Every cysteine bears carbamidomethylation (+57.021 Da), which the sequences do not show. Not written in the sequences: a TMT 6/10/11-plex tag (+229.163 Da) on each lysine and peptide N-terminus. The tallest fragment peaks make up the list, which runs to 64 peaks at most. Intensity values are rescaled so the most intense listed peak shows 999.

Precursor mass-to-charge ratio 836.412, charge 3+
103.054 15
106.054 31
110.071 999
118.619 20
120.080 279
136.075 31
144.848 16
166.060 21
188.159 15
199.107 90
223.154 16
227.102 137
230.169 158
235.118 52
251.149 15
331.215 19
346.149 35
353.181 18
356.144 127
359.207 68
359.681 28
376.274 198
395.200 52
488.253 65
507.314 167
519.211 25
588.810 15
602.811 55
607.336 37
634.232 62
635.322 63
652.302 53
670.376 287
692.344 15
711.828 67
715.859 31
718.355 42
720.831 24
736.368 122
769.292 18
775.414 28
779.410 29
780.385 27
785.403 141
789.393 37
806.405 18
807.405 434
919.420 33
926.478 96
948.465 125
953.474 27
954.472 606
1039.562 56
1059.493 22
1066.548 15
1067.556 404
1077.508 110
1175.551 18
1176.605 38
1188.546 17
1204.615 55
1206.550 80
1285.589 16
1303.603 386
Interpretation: EEFTAFLHPEEYDYMK
Confidence: very strong
Modifications: only the fixed ones; Chemical formula: C111[13C]8H169N21[15N]2O34S; Theoretical neutral mass: 2506.2132 Da; Bond coverage: 15 of 15; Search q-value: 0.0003; Source protein: Reticulocalbin-3 (LOC107050717, A0A8V0XAM1); Position in protein: 219-234; Taxon: Gallus gallus; Observed mass: 2506.214 Da; Residues whose order the peaks leave open: none
Assignments: 376.27 [y1 +K], 507.31 [y2 +M], 670.38 [y3 +Y], 785.40 [y4 +D], 948.47 [y5 +Y], 1077.51 [y6 +E], 1206.55 [y7 +E], 1303.60 [y8 +P], 652.30 [y8++], 720.83 [y9++ +H], 359.21 [b1 +E], 488.25 [b2 +E], 635.32 [b3 +F], 736.37 [b4 +T], 807.41 [b5 +A], 954.47 [b6 +F], 1067.56 [b7 +L], 1204.62 [b8 +H], 602.81 [b8++], 715.86 [b10++ +PE], 780.39 [b11++ +E], 919.42 [b13++ +YD], 1059.49 [y6-H2O], 1188.55 [y7-H2O], 1285.59 [y8-H2O], 711.83 [y9-H2O++], 718.36 [b4-H2O], 789.39 [b5-H2O], 331.22 [a1], 779.41 [a5], 926.48 [a6], 1039.56 [a7], 199.11 [int PE-CO], 223.15 [int LH-CO], 227.10 [int PE], 235.12 [int HP], 251.15 [int LH], 356.14 [int PEE], 634.23 [int PEEYD], 110.07 [imm H], 120.08 [imm F], 136.08 [imm Y], 230.17 [intact tag]

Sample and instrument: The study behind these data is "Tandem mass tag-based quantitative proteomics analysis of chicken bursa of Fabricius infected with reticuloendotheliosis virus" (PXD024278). The biological material was derived from Gallus gallus. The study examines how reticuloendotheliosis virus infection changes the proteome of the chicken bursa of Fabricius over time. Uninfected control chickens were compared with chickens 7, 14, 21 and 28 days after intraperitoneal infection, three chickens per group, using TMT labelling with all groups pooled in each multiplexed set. The digesting enzyme was trypsin. The instrument was Q Exactive Plus, and the fragmentation method was HCD.